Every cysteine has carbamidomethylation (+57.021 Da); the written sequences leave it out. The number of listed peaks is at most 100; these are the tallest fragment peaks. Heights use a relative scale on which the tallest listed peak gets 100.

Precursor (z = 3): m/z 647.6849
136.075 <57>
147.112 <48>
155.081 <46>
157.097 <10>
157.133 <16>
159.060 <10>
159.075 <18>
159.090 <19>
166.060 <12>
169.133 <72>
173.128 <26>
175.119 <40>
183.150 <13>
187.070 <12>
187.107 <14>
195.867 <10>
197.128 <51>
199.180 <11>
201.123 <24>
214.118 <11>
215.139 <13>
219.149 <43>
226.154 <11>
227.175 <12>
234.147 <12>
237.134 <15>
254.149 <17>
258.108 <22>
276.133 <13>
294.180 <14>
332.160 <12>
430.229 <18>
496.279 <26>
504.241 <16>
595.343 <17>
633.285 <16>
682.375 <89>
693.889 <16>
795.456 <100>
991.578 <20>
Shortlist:
1) VFQEEIFGPVISVTTFK, 0.60
2) VFQEEIFGPVLSVTTFK, 0.35
The sequence fits with Ile and with Leu.
Interpreted peaks (first sequence): 147.112 -> y1, 219.149 -> a2, 254.149 -> int. GPV, 294.180 -> y2, 496.279 -> y4, 504.241 -> b4, 595.343 -> y5, 633.285 -> b5, 682.375 -> y6, 795.456 -> y7, 991.578 -> y9

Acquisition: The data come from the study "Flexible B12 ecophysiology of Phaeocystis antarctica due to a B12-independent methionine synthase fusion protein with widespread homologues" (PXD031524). This sample is of Phaeocystis antarctica origin. Proteolytic enzyme: trypsin. The data come from Q Exactive.